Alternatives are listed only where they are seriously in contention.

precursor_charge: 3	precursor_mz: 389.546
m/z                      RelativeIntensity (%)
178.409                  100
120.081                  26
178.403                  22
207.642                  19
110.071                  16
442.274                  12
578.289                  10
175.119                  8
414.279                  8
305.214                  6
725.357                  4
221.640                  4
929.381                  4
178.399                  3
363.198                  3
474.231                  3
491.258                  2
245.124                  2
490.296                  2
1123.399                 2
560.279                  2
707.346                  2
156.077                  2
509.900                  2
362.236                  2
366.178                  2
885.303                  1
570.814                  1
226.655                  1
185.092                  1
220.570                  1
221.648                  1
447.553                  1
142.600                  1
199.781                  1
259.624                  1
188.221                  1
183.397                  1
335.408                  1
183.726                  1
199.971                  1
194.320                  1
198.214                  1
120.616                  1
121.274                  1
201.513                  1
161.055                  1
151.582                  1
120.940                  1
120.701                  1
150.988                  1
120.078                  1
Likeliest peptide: [TMTpro]-HFSQTSR - confident, 98%
Modified residues: a TMTpro tag on the N-terminus; Calculated mass: 1165.6165 Da; Explained intensity: 36%; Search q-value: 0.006; Protein match: Serine-protein kinase ATM (ATM, Q13315); Protein's organism: Homo sapiens; Measured neutral mass: 1165.616 Da
Fragment assignments: Imm-H (110.071), Imm-F (120.081), y1 (175.119), b1²⁺ (221.640), y2-NH3 (245.124), tag ion (305.214), y3 (363.198), a1 (414.279), b1 (442.274), y4-NH3 (474.231), y4 (491.258), y5-H2O (560.279), y5 (578.289), y6-H2O (707.346), y6 (725.357)

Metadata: This one is from Homo sapiens. Proteins were proteolysed with trypsin. MS instrument: Orbitrap Fusion Lumos | fragmentation: HCD.